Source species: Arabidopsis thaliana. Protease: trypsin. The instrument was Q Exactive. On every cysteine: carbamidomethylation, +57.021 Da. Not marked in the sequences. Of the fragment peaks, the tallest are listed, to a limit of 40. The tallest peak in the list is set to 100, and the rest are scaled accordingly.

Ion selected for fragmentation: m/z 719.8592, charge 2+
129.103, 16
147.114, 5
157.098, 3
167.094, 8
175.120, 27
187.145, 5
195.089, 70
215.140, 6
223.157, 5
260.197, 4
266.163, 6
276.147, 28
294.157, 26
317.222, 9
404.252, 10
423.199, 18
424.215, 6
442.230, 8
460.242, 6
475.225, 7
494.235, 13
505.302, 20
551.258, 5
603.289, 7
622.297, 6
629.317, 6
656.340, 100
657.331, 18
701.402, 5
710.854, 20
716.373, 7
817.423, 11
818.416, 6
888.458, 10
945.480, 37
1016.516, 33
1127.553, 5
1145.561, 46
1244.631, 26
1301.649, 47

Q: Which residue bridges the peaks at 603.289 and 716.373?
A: The spacing of 113.084 matches leucine or isoleucine (L/I), whose residue mass is 113.084.

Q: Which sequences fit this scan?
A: HGVEAGATLQAGGDR, very high

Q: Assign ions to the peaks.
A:
b2: 195.089
y14: 1301.649
y12: 1145.561
y10: 945.480
y11: 1016.516
b3-H2O: 276.147
y1: 175.120
b3: 294.157
y13: 1244.631
prec-H2O++: 710.854
b4: 423.199
internal-GV-CO: 129.103
b5: 494.235
y8: 817.423
y9: 888.458
a2: 167.094
y5: 475.225
y7: 716.373
y6: 603.289
internal-TL: 215.140
a3: 266.163
b9-H2O: 818.416
b7: 622.297
y12-H2O: 1127.553
internal-TL-CO: 187.145
b6: 551.258
internal-GV: 157.098